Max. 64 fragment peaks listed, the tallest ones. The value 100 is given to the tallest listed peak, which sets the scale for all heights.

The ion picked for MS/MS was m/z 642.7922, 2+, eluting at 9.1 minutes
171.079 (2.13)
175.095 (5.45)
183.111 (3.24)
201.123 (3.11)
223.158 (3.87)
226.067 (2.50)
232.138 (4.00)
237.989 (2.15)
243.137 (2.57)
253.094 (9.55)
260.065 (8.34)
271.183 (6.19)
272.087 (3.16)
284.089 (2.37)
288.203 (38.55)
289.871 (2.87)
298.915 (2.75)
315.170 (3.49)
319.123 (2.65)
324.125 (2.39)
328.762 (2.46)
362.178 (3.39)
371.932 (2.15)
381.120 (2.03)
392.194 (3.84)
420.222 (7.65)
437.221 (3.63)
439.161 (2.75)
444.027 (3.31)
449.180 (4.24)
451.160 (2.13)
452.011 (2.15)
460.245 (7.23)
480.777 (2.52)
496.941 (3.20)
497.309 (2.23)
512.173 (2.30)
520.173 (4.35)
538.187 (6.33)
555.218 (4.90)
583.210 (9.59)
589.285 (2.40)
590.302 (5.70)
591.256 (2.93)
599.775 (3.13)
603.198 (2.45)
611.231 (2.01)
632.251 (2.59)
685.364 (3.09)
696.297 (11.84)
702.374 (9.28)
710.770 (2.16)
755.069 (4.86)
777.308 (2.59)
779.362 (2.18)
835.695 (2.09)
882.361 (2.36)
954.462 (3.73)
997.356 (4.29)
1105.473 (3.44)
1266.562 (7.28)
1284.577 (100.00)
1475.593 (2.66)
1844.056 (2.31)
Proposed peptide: SGDADHLEGDLR, 0.99
Share of listed intensity explained: 53% | Bonds covered: 7 of 11 | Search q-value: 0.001 | Protein match: Uncharacterized protein (VNG_1250H, Q9HQA6) | Taxon: Halobacterium salinarum | Order not fixed by the main ion series: S1-A4, L11-R12
Peaks accounted for:
288.203,y_2
460.245,y_4
589.285,y_5
702.374,y_6
420.222,y_7(2+)
954.462,y_8
583.210,b_6
696.297,b_7
882.361,b_9
685.364,y_6-NH3
555.218,a_6
1284.577,precursor

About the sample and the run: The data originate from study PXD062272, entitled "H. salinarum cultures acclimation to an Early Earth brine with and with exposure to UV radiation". The biological material was derived from Halobacterium salinarum NRC-1. Peptides were generated by digestion with trypsin. Run on maXis.